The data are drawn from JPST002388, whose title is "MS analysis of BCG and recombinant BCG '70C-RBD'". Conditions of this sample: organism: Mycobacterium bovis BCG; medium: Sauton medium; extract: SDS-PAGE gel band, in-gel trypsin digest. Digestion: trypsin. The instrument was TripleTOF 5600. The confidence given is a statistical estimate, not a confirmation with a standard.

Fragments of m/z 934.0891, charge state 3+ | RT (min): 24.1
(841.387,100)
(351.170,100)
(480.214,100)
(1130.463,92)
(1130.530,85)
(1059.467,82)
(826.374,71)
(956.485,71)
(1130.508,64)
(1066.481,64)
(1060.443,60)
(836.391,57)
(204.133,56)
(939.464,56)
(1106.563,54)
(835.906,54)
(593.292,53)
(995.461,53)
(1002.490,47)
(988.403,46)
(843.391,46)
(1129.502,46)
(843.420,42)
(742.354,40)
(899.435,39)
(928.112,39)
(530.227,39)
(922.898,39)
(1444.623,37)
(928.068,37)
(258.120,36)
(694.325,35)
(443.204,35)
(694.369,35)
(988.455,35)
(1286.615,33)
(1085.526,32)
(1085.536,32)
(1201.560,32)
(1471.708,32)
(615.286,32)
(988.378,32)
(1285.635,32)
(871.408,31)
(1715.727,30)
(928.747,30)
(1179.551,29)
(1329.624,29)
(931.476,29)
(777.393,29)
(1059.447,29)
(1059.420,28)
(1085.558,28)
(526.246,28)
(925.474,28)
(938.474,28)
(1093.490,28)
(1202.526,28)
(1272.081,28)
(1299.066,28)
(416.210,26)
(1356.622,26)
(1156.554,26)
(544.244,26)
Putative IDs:
#1 WANATADLLEAEADQAAAM[+31.9898]MTLEM[+15.9949]GK (confidence 0.50)
#2 WANATADLLEAEADQAAAMM[+31.9898]TLEM[+15.9949]GK (confidence 0.40)
Localization is not certain.
Identified fragments, taking the likeliest candidate: 204.133: y2, 351.170: y3, 480.214: y4, 593.292: y5, 694.325: y6, 988.403: y8, 1059.447: y9, 530.227: y9++, 1130.508: y10, 1201.560: y11, 1329.624: y12, 1444.623: y13, 1715.727: y16, 922.898: y17++, 1093.490: y20++, 1179.551: y22++, 1272.081: y24++, 258.120: b2, 443.204: b4, 544.244: b5, 615.286: b6, 843.391: b8, 956.485: b9, 1085.526: b10, 1156.554: b11, 1285.635: b12, 1356.622: b13, 1471.708: b14, 416.210: y4-CH4SO, 995.461: y9-CH4SO, 1066.481: y10-CH4SO, 1299.066: y25-NH3++, 526.246: b5-H2O, 826.374: b8-NH3, 938.474: b9-H2O, 939.464: b9-NH3, 928.068: precursor-H2O+++